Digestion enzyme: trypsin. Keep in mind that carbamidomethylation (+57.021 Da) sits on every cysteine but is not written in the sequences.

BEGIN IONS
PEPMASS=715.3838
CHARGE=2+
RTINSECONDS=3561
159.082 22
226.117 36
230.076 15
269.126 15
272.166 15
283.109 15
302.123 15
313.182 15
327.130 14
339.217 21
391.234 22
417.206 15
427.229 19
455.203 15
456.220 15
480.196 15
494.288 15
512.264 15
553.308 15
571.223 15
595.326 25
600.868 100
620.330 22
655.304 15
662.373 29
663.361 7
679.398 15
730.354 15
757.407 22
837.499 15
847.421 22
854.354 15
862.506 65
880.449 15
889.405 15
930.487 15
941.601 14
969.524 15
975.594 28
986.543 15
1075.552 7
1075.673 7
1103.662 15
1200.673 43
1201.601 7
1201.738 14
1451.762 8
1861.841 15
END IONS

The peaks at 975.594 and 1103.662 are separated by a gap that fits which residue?
The gap amounts to 128.068; the matching residue is glutamine (Q) at residue mass 128.059.

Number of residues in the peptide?
It has 13 residues.

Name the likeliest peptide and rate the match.
NDPQLSLISAMIK, very strong, 99%

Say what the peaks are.
b2 230.08, b3 327.13, y3 391.23, b4 455.20, y11(2+) 600.87, b6 655.30, y6 662.37, y8 862.51, y9 975.59, y10 1103.66, y11 1200.67

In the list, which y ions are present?
y3, y6, y8, y9, y10 and y11.

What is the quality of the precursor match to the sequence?
Referenced to the computed m/z of 715.3896, the error is -8.1 ppm.

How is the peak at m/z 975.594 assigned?
m/z 975.594 is due to y9, that is, the last 9 residues (LSLISAMIK), charge 1+.